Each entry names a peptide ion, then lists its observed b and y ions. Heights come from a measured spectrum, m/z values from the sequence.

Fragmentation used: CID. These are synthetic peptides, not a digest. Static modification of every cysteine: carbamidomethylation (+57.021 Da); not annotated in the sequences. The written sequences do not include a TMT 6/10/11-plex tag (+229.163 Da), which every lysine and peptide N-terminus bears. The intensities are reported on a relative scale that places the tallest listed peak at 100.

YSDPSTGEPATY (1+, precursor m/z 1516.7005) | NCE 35
451.219	2	y4
480.266	4	b2
595.292	88	b3
692.345	1	b4
779.377	6	b5
880.425	8	b6
922.415	29	y9
937.446	10	b7
1066.489	100	b8
1124.474	1	y11
1163.542	3	b9
1234.579	16	b10
1335.627	18	b11

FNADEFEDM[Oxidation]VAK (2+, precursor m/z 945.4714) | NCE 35
376.276	20	y1
377.239	11	b1
447.313	23	y2
491.282	12	b2
546.381	7	y3
562.319	11	b3
677.346	96	b4
693.417	37	y4
806.388	26	b5
808.444	11	y5
953.457	8	b6
1082.499	18	b7
1084.555	13	y7
1197.526	100	b8
1213.597	31	y8
1328.624	6	y9
1344.562	4	b9
1399.661	4	y10
1443.630	7	b10
1513.704	6	y11
1514.667	13	b11

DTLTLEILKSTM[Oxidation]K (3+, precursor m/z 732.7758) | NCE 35
647.912	1	y7(2+)
711.391	100	y4
743.468	1	b9(2+)
902.503	1	b6

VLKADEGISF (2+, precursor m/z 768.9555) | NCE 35
253.118	1	y2
329.239	5	b1
442.323	2	b2
493.326	100	b5(2+)
557.847	20	b6(2+)
586.358	50	b7(2+)
604.840	3	y9(2+)
642.900	52	b8(2+)
667.293	1	y6
686.416	50	b9(2+)
738.330	14	y7
799.581	3	b3
870.618	2	b4
985.645	5	b5
1095.588	4	y8
1114.687	2	b6
1171.709	2	b7
1208.672	6	y9
1284.793	2	b8

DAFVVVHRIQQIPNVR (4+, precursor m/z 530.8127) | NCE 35
175.119	2	y1
243.145	4	y4(2+)
345.197	1	b1
385.228	2	b8(3+)
388.230	3	y3
416.234	7	b2
420.914	13	y10(3+)
422.922	3	b9(3+)
427.746	1	y7(2+)
453.937	19	y11(3+)
465.608	7	b10(3+)
484.288	2	y8(2+)
485.283	38	y4
486.960	26	y12(3+)
499.287	13	b7(2+)
508.295	29	b11(3+)
519.983	9	y13(3+)
545.989	14	b12(3+)
562.338	14	y9(2+)
563.303	32	b3
569.006	3	y14(3+)
577.338	5	b8(2+)
578.340	1	b13(3+)
592.685	7	y15(3+)
598.367	4	y5
616.354	3	b14(3+)
630.868	100	y10(2+)
633.880	3	b9(2+)
649.377	5	b15(3+)
662.371	39	b4
680.402	85	y11(2+)
697.909	7	b10(2+)
726.426	3	y6
729.936	54	y12(2+)
761.440	29	b5
779.470	5	y13(2+)
818.480	5	b12(2+)
854.484	1	y7
860.508	5	b6

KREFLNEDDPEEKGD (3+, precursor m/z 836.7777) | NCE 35
548.324	3	y3
623.887	3	b6(2+)
677.367	3	y4
688.409	6	b7(2+)
745.922	38	b8(2+)
803.435	100	b9(2+)
806.409	1	y5
903.462	45	y6
916.483	2	b11(2+)
981.004	3	b12(2+)
1018.489	8	y7
1019.640	4	b4
1133.516	1	y8
1605.864	2	b9

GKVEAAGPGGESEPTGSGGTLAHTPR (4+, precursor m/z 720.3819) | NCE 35
255.643	2	y4(2+)
272.172	5	y2
322.728	1	b2(2+)
347.703	2	y6(2+)
372.263	2	b3(2+)
373.219	7	y3
398.227	2	y7(2+)
417.886	1	y13(3+)
426.738	2	y8(2+)
436.784	8	b4(2+)
455.249	4	y9(2+)
472.302	7	b5(2+)
498.765	4	y10(2+)
507.821	12	b6(2+)
510.278	11	y4
527.275	10	y11(2+)
536.332	29	b7(2+)
577.799	3	y12(2+)
581.315	13	y5
584.858	2	b8(2+)
603.290	4	y19(3+)
613.369	10	b9(2+)
622.298	3	y20(3+)
626.326	52	y13(2+)
641.880	9	b10(2+)
644.450	2	b2
645.977	1	y21(3+)
669.656	1	y22(3+)
690.847	3	y14(2+)
694.399	8	y6
706.401	31	b11(2+)
734.363	2	y15(2+)
743.518	3	b3
749.917	24	b12(2+)
795.447	3	y7
798.884	2	y16(2+)
814.438	100	b13(2+)
827.395	4	y17(2+)
836.103	16	b23(3+)
852.469	7	y8
864.779	1	y25(3+)
869.785	17	b24(3+)
872.561	3	b4
902.136	3	b25(3+)
904.432	5	y19(2+)
909.490	12	y9
913.488	10	b15(2+)
932.943	4	y20(2+)
941.999	3	b16(2+)
943.598	1	b5
985.515	5	b17(2+)
996.522	6	y10
1003.980	3	y22(2+)
1014.026	4	b18(2+)
1014.635	3	b6
1042.537	3	b19(2+)
1053.544	8	y11
1071.656	4	b7
1093.061	3	b20(2+)
1149.603	2	b21(2+)
1154.591	3	y12
1185.121	5	b22(2+)
1251.644	10	y13
1253.651	2	b23(2+)